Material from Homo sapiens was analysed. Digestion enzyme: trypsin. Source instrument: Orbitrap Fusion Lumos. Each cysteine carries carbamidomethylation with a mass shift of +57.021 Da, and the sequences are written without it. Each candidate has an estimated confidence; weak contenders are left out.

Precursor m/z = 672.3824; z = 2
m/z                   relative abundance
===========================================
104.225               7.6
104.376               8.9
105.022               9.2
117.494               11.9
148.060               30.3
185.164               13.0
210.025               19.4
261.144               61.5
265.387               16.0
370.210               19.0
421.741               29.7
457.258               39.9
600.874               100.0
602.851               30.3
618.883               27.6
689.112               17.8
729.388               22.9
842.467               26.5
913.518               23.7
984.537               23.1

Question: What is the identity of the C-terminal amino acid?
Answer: Glutamate [E].

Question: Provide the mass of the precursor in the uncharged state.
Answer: A neutral mass of 1342.750 Da follows from (m/z − 1.00728) × 2.

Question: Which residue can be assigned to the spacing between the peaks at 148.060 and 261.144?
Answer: A gap of 113.084 fits leucine or isoleucine (L/I), residue mass 113.084.

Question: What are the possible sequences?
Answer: IGAGAPVYLAAVLE
ID confidence: 99%
Competing matches: n/a

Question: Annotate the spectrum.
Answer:
| m/z | ion |
|---|---|
| 148.06 | y1 |
| 261.14 | y2 |
| 370.21 | b5 |
| 729.39 | b8 |
| 842.47 | b9 |
| 913.52 | b10 |
| 984.54 | b11 |